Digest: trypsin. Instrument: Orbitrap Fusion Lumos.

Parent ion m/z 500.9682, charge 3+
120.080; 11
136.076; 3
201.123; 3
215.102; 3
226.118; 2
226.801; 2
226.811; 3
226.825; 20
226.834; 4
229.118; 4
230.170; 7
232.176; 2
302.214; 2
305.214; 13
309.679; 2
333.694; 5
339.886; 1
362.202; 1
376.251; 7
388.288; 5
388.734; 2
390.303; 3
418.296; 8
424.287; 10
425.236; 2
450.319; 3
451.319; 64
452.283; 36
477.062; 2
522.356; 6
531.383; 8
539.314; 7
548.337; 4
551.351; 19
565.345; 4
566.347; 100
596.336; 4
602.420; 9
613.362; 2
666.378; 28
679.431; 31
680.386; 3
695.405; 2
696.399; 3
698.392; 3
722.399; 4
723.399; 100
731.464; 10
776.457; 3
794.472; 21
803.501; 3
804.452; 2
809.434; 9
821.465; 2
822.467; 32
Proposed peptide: (tmtpro)-FVN(deam)GVLDK(tmtpro) - confident, 99%
Monoisotopic mass: 1499.8845 Da
Matched intensity: 74%
Order not fixed by the main ion series: none
Assignments: 566.347 [y2] | 723.399 [b4] | 451.319 [y1] | 452.283 [b1] | 822.467 [b5] | 679.431 [y3] | 666.378 [b3] | 794.472 [a5] | 551.351 [b2] | 305.214 [cleaved tag] | 120.080 [immonium F] | 424.287 [a1] | 548.337 [y2-H2O] | 229.118 [LD internal] | 201.123 [LD-CO internal] | 215.102 [VN(deam) internal] | 695.405 [a4] | 804.452 [b5-H2O]